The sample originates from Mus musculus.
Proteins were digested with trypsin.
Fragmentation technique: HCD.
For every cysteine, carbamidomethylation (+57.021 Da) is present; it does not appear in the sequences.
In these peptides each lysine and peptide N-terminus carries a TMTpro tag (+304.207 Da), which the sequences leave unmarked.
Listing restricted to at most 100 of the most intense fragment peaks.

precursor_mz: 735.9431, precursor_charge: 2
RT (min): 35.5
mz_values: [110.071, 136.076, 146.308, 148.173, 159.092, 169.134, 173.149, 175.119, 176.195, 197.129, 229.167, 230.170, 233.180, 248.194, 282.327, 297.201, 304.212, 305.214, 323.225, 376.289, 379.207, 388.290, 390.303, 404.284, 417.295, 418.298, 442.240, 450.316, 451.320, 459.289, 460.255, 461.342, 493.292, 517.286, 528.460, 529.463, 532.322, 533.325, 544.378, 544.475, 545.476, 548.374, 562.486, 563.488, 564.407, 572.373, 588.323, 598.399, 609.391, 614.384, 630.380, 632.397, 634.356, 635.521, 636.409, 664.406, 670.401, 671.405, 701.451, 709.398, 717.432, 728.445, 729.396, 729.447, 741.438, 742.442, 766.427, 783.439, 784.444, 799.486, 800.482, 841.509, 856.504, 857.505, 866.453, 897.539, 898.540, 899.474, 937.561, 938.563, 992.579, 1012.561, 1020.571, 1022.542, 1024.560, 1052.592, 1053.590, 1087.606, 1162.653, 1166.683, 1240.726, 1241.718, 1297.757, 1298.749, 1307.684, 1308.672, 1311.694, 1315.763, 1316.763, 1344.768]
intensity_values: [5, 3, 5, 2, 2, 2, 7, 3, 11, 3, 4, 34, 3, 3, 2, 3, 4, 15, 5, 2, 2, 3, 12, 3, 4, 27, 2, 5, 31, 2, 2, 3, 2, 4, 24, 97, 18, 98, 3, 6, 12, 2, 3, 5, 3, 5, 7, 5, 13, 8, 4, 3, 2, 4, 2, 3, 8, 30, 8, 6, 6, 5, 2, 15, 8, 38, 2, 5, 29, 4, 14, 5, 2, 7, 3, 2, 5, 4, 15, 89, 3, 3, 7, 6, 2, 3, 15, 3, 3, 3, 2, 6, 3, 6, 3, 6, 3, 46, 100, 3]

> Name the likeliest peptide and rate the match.
LDPVAGYK - 0.99

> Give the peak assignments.
533.33 b(2), 938.56 y(6), 742.44 y(4), 451.32 y(1), 671.41 y(3), 418.30 b(1), 729.45 b(4), 1053.59 y(7), 305.21 intact tag, 800.48 b(5), 390.30 a(1), 614.38 y(2), 701.45 a(4), 1020.57 b(7), 857.51 b(6), 841.51 y(5), 630.38 b(3), 136.08 immonium Y, 992.58 a(7)

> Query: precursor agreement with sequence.
Calc. m/z 735.9442, error -1.5 ppm.

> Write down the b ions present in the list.
b1, b2, b3, b4, b5, b6 and b7.

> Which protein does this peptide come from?
Alpha-2-HS-glycoprotein (AHSG, P12763, Bos taurus), residues 21 to 28.